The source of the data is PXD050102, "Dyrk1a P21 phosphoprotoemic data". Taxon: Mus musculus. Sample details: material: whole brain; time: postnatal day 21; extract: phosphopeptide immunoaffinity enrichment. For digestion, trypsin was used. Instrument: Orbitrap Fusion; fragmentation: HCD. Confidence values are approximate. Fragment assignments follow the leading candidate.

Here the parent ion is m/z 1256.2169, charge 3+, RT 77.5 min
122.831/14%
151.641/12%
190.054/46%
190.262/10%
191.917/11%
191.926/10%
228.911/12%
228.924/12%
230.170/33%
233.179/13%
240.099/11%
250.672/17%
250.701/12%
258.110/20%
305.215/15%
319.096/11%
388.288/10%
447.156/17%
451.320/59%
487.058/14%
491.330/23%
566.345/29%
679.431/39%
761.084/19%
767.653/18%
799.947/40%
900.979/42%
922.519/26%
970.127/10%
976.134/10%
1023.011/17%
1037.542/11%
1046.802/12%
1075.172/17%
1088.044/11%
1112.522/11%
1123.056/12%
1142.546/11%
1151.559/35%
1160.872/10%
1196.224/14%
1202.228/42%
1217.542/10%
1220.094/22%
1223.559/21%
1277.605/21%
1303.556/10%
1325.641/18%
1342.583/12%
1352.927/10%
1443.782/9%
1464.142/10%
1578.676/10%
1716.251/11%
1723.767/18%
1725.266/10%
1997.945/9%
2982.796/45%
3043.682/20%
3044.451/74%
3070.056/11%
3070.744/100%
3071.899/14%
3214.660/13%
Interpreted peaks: 451.320 -> y1 | 566.345 -> y2 | 679.431 -> y3 | 922.519 -> y5 | 1037.542 -> y6 | 799.947 -> y8^2 | 900.979 -> y10^2 | 1023.011 -> y12^2 | 1123.056 -> y14^2 | 1151.559 -> y15^2 | 1220.094 -> y16^2 | 1277.605 -> y17^2 | 190.054 -> b1 | 319.096 -> b2 | 447.156 -> b3 | 1325.641 -> y18-NH3^2 | 1716.251 -> y24-NH3^2 | 1223.559 -> p-H3PO4^3 | 240.099 -> int(GAE-H2O) | 258.110 -> int(GAE) | 305.215 -> cleaved tag
Rank 1: [Acetyl]-M[Oxidation]EQLS[Phospho]DEEIDHGAEEDSDK[TMTpro]EDQDLDK[TMTpro], probability 0.99
Error: +1.8 ppm
Share of listed intensity explained: 40%
Cleavages seen: 15 of 25
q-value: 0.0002
Taxon: Mus musculus